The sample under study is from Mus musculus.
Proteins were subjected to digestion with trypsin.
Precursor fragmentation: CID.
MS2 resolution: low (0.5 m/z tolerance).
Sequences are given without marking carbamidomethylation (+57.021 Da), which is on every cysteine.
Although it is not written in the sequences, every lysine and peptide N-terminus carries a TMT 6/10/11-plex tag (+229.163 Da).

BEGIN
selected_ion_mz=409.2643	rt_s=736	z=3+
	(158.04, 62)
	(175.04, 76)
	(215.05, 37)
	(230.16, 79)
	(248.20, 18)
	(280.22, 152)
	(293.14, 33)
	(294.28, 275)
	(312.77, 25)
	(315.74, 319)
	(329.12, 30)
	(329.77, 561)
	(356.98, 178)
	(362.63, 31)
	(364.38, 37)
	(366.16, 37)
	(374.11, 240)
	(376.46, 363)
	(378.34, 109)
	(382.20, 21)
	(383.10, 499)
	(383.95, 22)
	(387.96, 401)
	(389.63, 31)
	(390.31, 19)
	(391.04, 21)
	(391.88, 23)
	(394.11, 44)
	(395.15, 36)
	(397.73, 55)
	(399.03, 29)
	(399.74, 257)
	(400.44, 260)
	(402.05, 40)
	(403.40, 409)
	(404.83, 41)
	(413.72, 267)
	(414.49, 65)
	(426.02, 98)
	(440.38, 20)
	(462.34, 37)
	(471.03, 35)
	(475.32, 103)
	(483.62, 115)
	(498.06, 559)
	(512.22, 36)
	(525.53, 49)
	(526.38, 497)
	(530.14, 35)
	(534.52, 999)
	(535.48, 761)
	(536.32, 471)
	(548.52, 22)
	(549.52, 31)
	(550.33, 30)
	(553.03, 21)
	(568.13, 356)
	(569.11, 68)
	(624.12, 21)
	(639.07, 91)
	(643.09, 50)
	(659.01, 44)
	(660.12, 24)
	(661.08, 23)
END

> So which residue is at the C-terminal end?
R = arginine.

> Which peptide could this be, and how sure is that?
#1 KAPAPAGR (confidence 99%)

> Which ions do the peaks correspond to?
mz,ion
175.04,y1
294.28,b1++
329.77,b2++
378.34,b3++
403.40,precursor-H2O+++
413.72,b4++
471.03,y5
498.06,b6++
526.38,b7++
568.13,y6
569.11,y6 isotope
639.07,y7

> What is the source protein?
Transcription initiation factor TFIID subunit 9 (Taf9, Q8VI33), residues 135 to 142.

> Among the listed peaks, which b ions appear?
b1, b2, b3, b4, b6 and b7.

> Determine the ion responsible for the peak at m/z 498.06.
The signal at m/z 498.06 corresponds to b6++, namely the first 6 residues (KAPAPA), charge 2+.